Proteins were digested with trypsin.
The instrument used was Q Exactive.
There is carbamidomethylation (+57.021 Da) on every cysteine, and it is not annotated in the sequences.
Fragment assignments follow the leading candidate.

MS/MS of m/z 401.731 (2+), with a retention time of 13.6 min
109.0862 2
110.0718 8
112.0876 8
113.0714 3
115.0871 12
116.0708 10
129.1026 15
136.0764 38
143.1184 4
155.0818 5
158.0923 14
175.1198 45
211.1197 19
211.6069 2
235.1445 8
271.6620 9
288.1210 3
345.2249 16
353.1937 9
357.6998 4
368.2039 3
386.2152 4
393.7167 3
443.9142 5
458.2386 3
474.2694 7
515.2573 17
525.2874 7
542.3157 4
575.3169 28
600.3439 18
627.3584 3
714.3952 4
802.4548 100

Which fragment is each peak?
112.0876 imm R-NH3
158.0923 y(1)-NH3
175.1198 y(1)
211.1197 b(2)-NH3
288.1210 internal-TEG
345.2249 y(3)
357.6998 y(6)-NH3 2+
458.2386 b(4)
474.2694 y(4)
515.2573 b(5)
575.3169 y(5)
714.3952 y(6)-NH3
802.4548 parent

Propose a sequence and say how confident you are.
ARTEGIR
P(correct): 0.99
Next best: n/a

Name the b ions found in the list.
b4 and b5.

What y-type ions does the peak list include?
y1, y3, y4 and y5.

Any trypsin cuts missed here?
1 left uncut: after R2.

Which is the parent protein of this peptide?
Glucose/galactose-binding lipoprotein (mglB, A0A0B7GVQ8, Treponema phagedenis), residues 116 to 122 (shared; other genes: 5).